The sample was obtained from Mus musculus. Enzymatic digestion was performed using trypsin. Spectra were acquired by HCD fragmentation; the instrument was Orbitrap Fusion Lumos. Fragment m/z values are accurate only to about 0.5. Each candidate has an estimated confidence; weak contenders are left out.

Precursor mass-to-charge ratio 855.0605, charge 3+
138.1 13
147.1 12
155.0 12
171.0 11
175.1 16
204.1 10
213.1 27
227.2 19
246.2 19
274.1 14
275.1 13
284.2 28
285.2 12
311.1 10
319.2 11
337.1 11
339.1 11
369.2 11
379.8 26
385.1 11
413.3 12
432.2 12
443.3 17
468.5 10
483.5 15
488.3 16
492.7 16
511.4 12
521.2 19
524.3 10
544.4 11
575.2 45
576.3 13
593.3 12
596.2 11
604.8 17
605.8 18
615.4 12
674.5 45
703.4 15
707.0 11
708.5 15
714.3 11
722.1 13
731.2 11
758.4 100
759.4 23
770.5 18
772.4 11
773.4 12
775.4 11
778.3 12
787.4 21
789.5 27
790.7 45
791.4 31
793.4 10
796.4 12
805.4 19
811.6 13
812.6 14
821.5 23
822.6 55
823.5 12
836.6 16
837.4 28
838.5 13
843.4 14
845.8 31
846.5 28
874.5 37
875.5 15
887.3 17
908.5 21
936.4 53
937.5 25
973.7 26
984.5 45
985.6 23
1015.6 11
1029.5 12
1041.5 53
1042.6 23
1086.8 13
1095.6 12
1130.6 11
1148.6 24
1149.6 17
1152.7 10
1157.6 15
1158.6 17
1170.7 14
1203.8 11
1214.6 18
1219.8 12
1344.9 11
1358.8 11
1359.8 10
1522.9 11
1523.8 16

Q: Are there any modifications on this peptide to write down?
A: Negative.

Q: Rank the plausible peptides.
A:
  VERPYSGFPDASSEGPEPTQGEAR	confident

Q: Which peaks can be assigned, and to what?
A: {"758.4": "y7", "936.4": "b8", "1041.5": "y10", "984.5": "y9", "790.7": "b15^2+", "575.2": "b10^2+", "789.5": "b7", "379.8": "y7^2+", "937.5": "b8 13C", "1148.6": "b10", "759.4": "y7 13C", "985.6": "y9 13C", "1042.6": "y10 13C", "246.2": "y2", "1149.6": "b10 13C", "175.1": "y1", "708.5": "y14^2+", "432.2": "y4", "1015.6": "b9-H2O", "772.4": "b7-NH3"}

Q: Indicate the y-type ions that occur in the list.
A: y1, y2, y4, y7, y9, y10 and y14.